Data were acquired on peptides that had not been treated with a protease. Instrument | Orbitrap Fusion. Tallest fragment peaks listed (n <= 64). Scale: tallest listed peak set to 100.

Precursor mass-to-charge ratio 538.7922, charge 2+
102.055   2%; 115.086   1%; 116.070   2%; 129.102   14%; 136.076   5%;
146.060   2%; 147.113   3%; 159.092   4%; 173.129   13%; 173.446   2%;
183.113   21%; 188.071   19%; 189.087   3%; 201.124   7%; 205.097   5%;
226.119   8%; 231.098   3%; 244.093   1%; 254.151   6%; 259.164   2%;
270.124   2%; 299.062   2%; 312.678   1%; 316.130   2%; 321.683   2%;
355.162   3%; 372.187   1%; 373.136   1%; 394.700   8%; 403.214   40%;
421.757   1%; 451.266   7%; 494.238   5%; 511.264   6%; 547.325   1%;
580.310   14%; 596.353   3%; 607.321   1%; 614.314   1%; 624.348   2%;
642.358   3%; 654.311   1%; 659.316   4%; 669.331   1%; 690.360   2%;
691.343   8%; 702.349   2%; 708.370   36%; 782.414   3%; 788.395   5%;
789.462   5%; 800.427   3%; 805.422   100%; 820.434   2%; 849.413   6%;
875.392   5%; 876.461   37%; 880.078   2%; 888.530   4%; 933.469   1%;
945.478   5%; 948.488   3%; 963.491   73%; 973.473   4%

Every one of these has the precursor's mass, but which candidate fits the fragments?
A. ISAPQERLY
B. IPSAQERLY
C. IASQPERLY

Option: A; peptide: ISAPQERLY.

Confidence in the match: almost certain
Assignments:
m/z 451.266: y_3
m/z 580.310: y_4
m/z 708.370: y_5
m/z 805.422: y_6
m/z 403.214: y_6 2+
m/z 876.461: y_7
m/z 963.491: y_8
m/z 201.124: b_2
m/z 782.414: b_7
m/z 690.360: y_5-H2O
m/z 691.343: y_5-NH3
m/z 788.395: y_6-NH3
m/z 394.700: y_6-NH3 2+
m/z 945.478: y_8-H2O
m/z 183.113: b_2-H2O
m/z 254.151: b_3-H2O
m/z 173.129: a_2
m/z 226.119: internal PQ
m/z 355.162: internal PQE
m/z 511.264: internal PQER
m/z 624.348: internal PQERL
m/z 102.055: immonium E
m/z 136.076: immonium Y